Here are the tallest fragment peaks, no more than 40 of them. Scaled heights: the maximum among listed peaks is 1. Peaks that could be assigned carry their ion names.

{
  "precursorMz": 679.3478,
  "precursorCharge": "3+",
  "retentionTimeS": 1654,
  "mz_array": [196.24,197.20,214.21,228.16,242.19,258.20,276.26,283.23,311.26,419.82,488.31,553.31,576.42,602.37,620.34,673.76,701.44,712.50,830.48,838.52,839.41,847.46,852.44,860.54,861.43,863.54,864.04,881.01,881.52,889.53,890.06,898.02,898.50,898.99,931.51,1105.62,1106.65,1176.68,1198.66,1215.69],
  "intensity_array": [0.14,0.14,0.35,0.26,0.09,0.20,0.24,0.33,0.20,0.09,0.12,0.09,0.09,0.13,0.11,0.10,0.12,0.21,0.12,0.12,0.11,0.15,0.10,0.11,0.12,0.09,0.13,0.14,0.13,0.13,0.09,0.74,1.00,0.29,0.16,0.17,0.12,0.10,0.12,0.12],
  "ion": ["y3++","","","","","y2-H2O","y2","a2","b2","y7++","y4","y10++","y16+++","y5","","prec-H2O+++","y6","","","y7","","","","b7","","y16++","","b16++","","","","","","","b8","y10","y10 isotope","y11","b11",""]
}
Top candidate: YFLDAHLAPAVHVNPDEK
Reliability: 99%
Next best: -
PTMs: none; Calculated monoisotopic mass: 2035.0163 Da; Error: +2.6 ppm; Bonds covered: 9 of 17; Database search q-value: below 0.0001; From protein: Blue (type 1) copper domain-containing protein (Nmar_0918, A9A2A3); Location: 160-177; Measured neutral mass: 2035.022 Da

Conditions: Sample species: Nitrosopumilus maritimus SCM1. Sample details: strain: SCM1; material: whole cells; medium: trace metal clean medium with 1 mM ammonia. The peptides come from proteins digested with trypsin. Tandem mass spectra were obtained on Orbitrap Fusion. Low-resolution MS/MS; allow 0.5 m/z on fragment masses.